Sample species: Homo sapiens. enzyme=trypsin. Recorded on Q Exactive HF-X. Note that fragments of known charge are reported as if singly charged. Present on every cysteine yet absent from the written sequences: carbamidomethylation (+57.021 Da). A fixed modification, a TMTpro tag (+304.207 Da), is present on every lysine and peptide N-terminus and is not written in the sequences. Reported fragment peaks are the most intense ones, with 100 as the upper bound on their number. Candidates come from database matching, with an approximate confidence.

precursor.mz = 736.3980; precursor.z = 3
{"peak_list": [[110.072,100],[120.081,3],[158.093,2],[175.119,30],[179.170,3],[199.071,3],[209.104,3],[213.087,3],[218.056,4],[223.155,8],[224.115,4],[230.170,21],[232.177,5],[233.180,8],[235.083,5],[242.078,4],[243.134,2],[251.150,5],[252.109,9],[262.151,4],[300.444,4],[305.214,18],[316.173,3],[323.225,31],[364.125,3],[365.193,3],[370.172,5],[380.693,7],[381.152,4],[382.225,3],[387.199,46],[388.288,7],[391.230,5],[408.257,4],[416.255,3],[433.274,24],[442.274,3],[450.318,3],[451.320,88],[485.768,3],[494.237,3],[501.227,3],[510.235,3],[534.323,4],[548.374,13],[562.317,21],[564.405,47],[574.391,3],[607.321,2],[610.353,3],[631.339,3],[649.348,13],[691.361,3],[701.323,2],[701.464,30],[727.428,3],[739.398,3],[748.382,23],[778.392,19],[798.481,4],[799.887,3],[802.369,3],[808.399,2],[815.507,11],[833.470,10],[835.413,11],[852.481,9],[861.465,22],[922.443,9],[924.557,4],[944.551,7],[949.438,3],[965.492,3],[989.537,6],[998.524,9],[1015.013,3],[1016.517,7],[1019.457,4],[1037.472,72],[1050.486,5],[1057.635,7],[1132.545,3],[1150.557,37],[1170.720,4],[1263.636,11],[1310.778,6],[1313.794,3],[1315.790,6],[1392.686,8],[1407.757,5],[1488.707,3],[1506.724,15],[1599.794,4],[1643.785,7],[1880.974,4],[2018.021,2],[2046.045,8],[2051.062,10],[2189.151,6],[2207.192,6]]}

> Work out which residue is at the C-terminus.
It is lysine (K).

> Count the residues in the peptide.
Residue count: 14.

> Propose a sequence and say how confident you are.
QESEGSDLLENHIK
Est. probability: 0.99

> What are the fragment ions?
110.072 = H immonium | 451.320 = y1+ | 1037.472 = b7+ | 564.405 = y2+ | 1150.557 = b8+ | 701.464 = y3+ | 433.274 = b1+ | 562.317 = b2+ | 778.392 = b4+ | 305.214 = cleaved tag | 1506.724 = b11+ | 649.348 = b3+ | 1263.636 = b9+ | 835.413 = b5+ | 815.507 = y4+ | 252.109 = internal NH | 922.443 = b6+ | 1392.686 = b10+ | 223.155 = internal HI-CO | 944.551 = y5+ | 1057.635 = y6+ | 1643.785 = b12+ | 2207.192 = precursor+ | 251.150 = internal HI | 798.481 = y4-NH3+ | 381.152 = internal ENH | 408.257 = y4++ | 1170.720 = y7+ | 534.323 = a2+ | 1019.457 = b7-H2O+ | 224.115 = internal NH-CO | 365.193 = internal NHI | 631.339 = b3-H2O+ | 1488.707 = b11-H2O+ | 494.237 = internal LENH | 1132.545 = b8-H2O+ | 243.134 = internal LE